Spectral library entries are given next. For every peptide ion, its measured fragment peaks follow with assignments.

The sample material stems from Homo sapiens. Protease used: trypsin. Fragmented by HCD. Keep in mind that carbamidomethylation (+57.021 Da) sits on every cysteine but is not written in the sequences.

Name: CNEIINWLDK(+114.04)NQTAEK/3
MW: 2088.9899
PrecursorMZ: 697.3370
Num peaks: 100
129.1024 15 y1-H2O
130.0651 20 y2-NH3^2+
130.0864 8 y1-NH3
133.0429 57 a1
136.0756 6
147.1126 22 y1
153.1024 14
156.0767 7
159.0916 100 immonium W
178.0641 7
184.0717 13
185.1653 7
187.1438 11
199.1804 11 II-CO internal
201.1057 51
204.1343 7
215.1392 16 EI-CO internal
216.0981 9 NE-CO internal
218.0591 6
227.1761 7 II internal
228.1340 18 IN internal
229.1005 90
230.0594 38
242.1499 6
243.1333 12 EI internal
244.0930 14 NE internal
258.0547 20 b2-NH3
258.1446 15 y2-H2O
273.1351 14 NW-CO internal
275.0806 42 b2
276.1560 16 y2
301.1284 12 NW internal
305.1840 7
328.1689 67
331.1436 9
341.2203 6 IIN internal
347.1928 22 y3
357.1761 14 NEI internal
376.1292 6 a3
387.0964 18 b3-NH3
392.2130 10
404.1233 74 b3
413.2572 11
414.2129 13 INW internal
430.2149 6
441.2527 36
442.2619 8
448.2413 19 y4
454.1752 9
466.7486 6 y7^2+
472.1831 23
489.2192 8 a4
500.1817 14 b4-NH3
517.2075 39 b4
524.2639 7 y8^2+
526.3458 8
554.3367 17
555.2842 8
576.3011 15 y5
580.8068 8 y9^2+
630.2922 20 b5
651.8229 11
652.3354 6
653.4215 6
665.3405 7
673.3326 5
673.8375 20 y10^2+
683.3426 9
688.3510 7
690.3424 31 y6
722.8696 6
726.3419 6
727.3073 12 b6-NH3
730.3985 6
730.8623 14 y11^2+
738.3586 6
740.3564 45
744.3331 22 b6
787.4028 13 y12^2+
839.4266 46
851.4374 9
908.4930 9
913.3912 12 b7-NH3
930.4125 11 b7
932.4777 22 y7
952.5110 42
964.5375 8
1029.5359 6
1030.5250 10
1047.5067 87 y8
1063.6167 7
1065.5944 34
1067.6427 7
1160.6407 40
1164.7162 25
1178.7247 6
1295.7051 11
1296.7667 8
1346.7410 15
1460.7981 11
Assignment confidence: high, 99%

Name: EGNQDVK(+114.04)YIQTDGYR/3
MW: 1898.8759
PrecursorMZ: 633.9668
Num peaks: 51
120.0803 8
124.0357 8
136.0755 83 immonium Y
141.0645 10
157.7827 10
171.1563 10
175.1199 8 y1
185.1245 8
198.0069 9
216.0977 17
237.2417 9
240.1329 21
247.1258 8
249.1597 14
258.1437 14
283.1019 16 b3-H2O
305.0013 10
328.4766 12
371.2268 17
390.9499 8
395.2036 46 y3
399.6759 11
416.2296 15
491.8651 9
509.1672 17
510.2353 26 y4
526.1910 40 b5-H2O
577.3344 10
602.2684 15
611.2778 87 y5
615.3669 32
626.2623 11 b6-NH3
629.3272 15 y9^2+
643.2686 14 b6
657.8521 14
721.3398 17 y6-H2O
722.3127 39 y6-NH3
739.3362 100 y6
740.3581 16
782.4055 16
833.9517 10
852.4365 32 y7
867.4160 18 b7-H2O
885.4163 15 b7
895.4950 23
944.9541 10
1015.4815 36 y8
1048.5026 16 b8
1067.9254 10
1577.6360 10
1894.9854 15
Assignment confidence: high, 99%